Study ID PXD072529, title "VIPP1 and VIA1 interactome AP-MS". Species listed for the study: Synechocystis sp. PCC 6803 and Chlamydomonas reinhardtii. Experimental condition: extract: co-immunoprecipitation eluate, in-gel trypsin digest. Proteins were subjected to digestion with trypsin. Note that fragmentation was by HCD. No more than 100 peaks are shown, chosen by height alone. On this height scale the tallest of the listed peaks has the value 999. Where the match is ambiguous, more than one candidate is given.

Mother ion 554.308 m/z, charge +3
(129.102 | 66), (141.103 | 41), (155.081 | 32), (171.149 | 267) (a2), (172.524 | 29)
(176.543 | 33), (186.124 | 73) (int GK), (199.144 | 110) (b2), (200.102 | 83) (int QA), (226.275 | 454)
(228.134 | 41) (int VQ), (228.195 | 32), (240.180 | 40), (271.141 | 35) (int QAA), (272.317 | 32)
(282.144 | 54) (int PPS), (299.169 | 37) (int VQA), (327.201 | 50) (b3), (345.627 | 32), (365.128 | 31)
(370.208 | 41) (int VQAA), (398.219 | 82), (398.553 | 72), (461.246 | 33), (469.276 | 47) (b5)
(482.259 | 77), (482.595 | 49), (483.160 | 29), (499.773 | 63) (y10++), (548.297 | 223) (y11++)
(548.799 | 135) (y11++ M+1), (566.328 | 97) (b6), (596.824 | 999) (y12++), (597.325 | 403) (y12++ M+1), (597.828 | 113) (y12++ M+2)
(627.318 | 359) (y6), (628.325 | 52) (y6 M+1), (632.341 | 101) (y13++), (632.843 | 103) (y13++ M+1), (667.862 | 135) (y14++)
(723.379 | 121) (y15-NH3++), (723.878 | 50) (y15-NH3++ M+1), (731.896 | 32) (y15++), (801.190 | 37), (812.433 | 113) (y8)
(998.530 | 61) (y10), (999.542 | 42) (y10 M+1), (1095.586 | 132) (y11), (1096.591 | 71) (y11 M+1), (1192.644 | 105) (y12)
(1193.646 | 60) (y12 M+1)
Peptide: VVQAAPPSVGKPSGNPR
Estimated confidence: 99%
Modified residues: none
Chemical formula: C72H121N23O22
Calculated monoisotopic mass: 1659.9057 Da
Measured neutral mass: 1659.902 Da
Order not shown by the fragments: S8-V9, G10-K11, P12-R17